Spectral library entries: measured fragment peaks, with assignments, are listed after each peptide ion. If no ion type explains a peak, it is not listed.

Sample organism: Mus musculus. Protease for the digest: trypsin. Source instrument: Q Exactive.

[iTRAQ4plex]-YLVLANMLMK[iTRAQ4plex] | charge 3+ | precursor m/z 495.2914
104.05 214 M immonium
136.07 119 Y immonium
145.11 155 tag ion
186.09 89 AN internal
291.21 726 y(1)
308.17 165 b(1)
421.26 406 b(2)
422.26 999 y(2)
492.33 157 a(3)
520.33 906 b(3)
535.34 361 y(3)
633.41 444 b(4)
704.45 347 b(5)
818.49 176 b(6)
How sure: almost certain

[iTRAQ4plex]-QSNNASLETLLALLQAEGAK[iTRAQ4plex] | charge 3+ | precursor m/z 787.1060
102.06 107 E immonium
145.11 280 tag ion
157.13 91 LA-CO internal
185.13 117 LA internal
215.14 90 TL internal
227.18 88 LL internal
242.15 128 LQ internal
243.13 107 LE internal
273.17 90 b(1)
291.21 999 y(1)
330.17 114 SLE internal
345.23 102 y(2)-NH3
362.25 303 y(2)
419.27 820 y(3)
530.31 199 y(4)-H2O
548.32 379 y(4)
588.29 239 b(4)
619.35 667 y(5)
659.32 358 b(5)
728.34 515 b(6)-H2O
729.40 105 y(6)-H2O
730.39 350 y(6)-NH3
746.36 586 b(6)
841.43 200 b(7)-H2O
859.44 385 b(7)
973.58 171 y(8)
988.48 314 b(8)
1044.61 141 y(9)
1071.52 814 b(9)-H2O
1089.53 363 b(9)
1184.61 105 b(10)-H2O
1202.61 168 b(10)
How sure: almost certain

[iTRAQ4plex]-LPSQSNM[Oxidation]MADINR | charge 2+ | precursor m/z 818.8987
101.07 44 Q immonium
112.09 25 R-NH3 immonium
145.11 761 tag ion
158.09 46 y(1)-NH3
175.12 355 y(1)
230.20 288 a(1)
258.19 264 b(1)
272.14 164 y(2)-NH3
289.16 103 y(2)
295.14 81 PSQ-H2O internal
313.15 83 PSQ internal
318.11 21 MAD internal
349.12 22 SNM[Oxidation] internal
385.22 50 y(3)-NH3
400.18 44 PSQS internal
402.25 903 y(3)
424.27 39 b(3)-H2O
442.28 50 b(3)
482.20 26 y(8)-NH3 2+
500.24 45 y(4)-NH3
514.23 53 PSQSN internal
517.27 75 y(4)
570.34 38 b(4)
588.31 126 y(5)
702.32 30 y(6)-NH3
719.35 171 y(6)
771.41 46 b(6)
786.90 22 parent-CH4SO 2+
802.38 106 y(7)-CH4SO
854.45 36 b(7)-CH4SO
916.43 123 y(8)-CH4SO
1003.46 228 y(9)-CH4SO
1067.46 24 y(9)
1131.52 99 y(10)-CH4SO
1171.55 24 b(10)-CH4SO
1218.55 183 y(11)-CH4SO
1282.55 33 y(11)
1315.60 999 y(12)-CH4SO
1379.61 57 y(12)
How sure: almost certain